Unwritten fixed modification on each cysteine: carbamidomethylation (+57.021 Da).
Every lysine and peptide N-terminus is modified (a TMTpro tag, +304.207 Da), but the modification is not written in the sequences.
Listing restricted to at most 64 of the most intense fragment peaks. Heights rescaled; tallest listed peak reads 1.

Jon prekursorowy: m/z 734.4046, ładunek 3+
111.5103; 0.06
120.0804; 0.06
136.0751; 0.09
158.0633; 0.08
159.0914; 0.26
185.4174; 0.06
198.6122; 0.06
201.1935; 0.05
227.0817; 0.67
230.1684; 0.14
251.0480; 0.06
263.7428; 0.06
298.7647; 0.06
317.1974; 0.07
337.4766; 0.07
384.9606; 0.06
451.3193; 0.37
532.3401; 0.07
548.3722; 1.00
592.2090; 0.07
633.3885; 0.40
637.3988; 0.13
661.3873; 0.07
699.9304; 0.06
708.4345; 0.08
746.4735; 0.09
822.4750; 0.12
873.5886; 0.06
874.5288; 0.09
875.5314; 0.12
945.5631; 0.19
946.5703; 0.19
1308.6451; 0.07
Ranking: {"INTLQAIWM[Oxidation]M[Oxidation]DPK": "firm"}
Modifications: oxidation on M9 and oxidation on M10 | Calculated mass: 2200.1881 Da | Error: +1.7 ppm | Matched intensity: 53% | Cleavages seen: 7 of 12 | Taxon: Rattus norvegicus | Order taken from the database: I1-N2, I7-D11
Assignments: [(159.09, "imm. W"), (451.32, "y1"), (532.34, "b2"), (548.37, "y2"), (633.39, "b3"), (746.47, "b4"), (874.53, "b5"), (945.56, "b6"), (946.57, "b6 iso1")]

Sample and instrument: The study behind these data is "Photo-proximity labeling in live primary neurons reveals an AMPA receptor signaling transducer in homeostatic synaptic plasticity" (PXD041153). Derived from Rattus norvegicus. Photo-proximity labeling with antibody-conjugated flavin photocatalysts was used in live primary rat neurons to biotinylate and recover proteins near the GluA1 subunit of AMPA receptors. Enriched proteins were quantified by TMT multiplexed proteomics to find interactors, leading to a calcium sensor involved in homeostatic plasticity. Sample conditions: material: primary neurons. Proteins were digested with trypsin. Acquisition was done on Orbitrap Exploris 480. Peaks come from MaxQuant's processed lists, in which most multiply charged fragments are given as 1+.